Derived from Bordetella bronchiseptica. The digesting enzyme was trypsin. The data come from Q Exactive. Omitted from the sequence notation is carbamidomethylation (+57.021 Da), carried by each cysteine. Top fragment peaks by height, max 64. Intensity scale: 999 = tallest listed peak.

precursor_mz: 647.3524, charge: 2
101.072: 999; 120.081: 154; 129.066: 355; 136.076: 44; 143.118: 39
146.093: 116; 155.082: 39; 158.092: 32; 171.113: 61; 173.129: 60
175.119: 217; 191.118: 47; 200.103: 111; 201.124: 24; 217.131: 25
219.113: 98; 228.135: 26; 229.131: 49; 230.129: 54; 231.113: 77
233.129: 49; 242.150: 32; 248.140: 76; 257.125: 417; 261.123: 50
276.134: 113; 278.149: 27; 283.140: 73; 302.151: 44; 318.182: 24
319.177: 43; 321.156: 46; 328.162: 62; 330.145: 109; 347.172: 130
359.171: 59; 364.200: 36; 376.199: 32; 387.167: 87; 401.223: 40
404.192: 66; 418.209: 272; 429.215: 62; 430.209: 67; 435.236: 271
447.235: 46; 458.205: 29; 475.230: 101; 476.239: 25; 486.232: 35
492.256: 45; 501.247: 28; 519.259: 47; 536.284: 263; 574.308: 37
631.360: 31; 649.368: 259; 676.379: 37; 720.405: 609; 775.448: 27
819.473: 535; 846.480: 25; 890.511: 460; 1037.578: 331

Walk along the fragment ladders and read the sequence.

Neutral precursor mass: 1292.690 Da, from m/z 647.3524 at charge 2+.

y-ion ladder, read starting at the C-terminus, from H2O plus a proton (19.018):
y1 175.119: +156.101 = R
y3 435.236: +260.117 = perhaps L/I + M(+15.99), or P + Y (order unknown)
y4 536.284: +101.048 = T
y5 649.368: +113.084 = L/I
y6 720.405: +71.037 = A
y7 819.473: +99.068 = V
y8 890.511: +71.038 = A
y9 1037.578: +147.067 = F
Remainder from the last y ion to MH+: 256.12 = a mass that would fit Q + Q

b series, N-terminal residue first, counted from a proton (1.007):
b? 129.066: +128.059 = perhaps Q, or A + G (order unknown)
b? 257.125: +128.059 = Q
b? 404.192: +147.067 = F
b? 475.230: +71.038 = A

So far the sequence reads <gap 128.059>QFAVALT<gap 260.117>R, with masses in place of the unread parts. L is written for L/I.

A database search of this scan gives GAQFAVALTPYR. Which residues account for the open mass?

128.059 Da is GA, whose residues add up to 128.059.
260.117 Da is PY, whose residues add up to 260.116.
The peptide's calculated mass is 1292.688 Da.

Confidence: 99%
Assigned peaks:
175.12  y1 +R
435.24  y3 +PY
536.28  y4 +T
649.37  y5 +L
720.41  y6 +A
819.47  y7 +V
890.51  y8 +A
1037.58  y9 +F
129.07  b2 +GA
257.13  b3 +Q
404.19  b4 +F
475.23  b5 +A
158.09  y1-NH3
321.16  y2-NH3
418.21  y3-NH3
519.26  y4-NH3
631.36  y5-H2O
387.17  b4-NH3
458.21  b5-NH3
101.07  a2
229.13  a3
376.20  a4
447.24  a5
143.12  int. AV-CO
171.11  int. AV
191.12  int. FA-CO
200.10  int. AQ
219.11  int. FA
233.13  int. PY-CO
242.15  int. AVA
248.14  int. QF-CO
261.12  int. PY
276.13  int. QF
318.18  int. FAV
347.17  int. AQF
120.08  imm. F
136.08  imm. Y